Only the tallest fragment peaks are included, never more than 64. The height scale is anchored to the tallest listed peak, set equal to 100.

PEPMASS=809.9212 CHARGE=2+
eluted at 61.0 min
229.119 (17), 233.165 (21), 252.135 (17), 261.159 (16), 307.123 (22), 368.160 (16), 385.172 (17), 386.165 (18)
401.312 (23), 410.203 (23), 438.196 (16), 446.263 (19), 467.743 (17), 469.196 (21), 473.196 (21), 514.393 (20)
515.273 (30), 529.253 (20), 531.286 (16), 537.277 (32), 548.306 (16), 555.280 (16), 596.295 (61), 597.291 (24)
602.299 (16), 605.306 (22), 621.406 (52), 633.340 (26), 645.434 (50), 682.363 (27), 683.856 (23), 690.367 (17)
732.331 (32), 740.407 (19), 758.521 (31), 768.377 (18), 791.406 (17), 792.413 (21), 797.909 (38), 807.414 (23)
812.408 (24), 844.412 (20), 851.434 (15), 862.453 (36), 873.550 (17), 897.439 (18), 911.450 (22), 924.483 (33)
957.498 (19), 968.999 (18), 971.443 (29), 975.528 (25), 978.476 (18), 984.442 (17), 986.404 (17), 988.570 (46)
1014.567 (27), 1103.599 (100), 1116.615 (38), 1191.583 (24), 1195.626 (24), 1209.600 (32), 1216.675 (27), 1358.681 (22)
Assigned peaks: {"y6": 690.367, "y7": 791.406, "y8": 862.453, "y9": 975.528, "y11": 1195.626, "y12": 1358.681, "b2": 261.159, "b8-18": 911.450, "a2": 233.165}
Putative peptide: IFYGYLATVTDLDK
Estimated confidence: probable
Explained intensity: 12% | Backbone bonds with an ion: 6 of 13 | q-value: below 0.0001 | Order not shown by the fragments: I1-F2, G4-Y5, V9-K14

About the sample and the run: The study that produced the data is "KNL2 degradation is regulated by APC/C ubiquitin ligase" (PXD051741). The sample comes from Arabidopsis thaliana. Recorded for this sample: extract: IgG bead affinity purification, in-gel tryptic digest. Proteins were cut into peptides with trypsin. Acquisition instrument: maXis.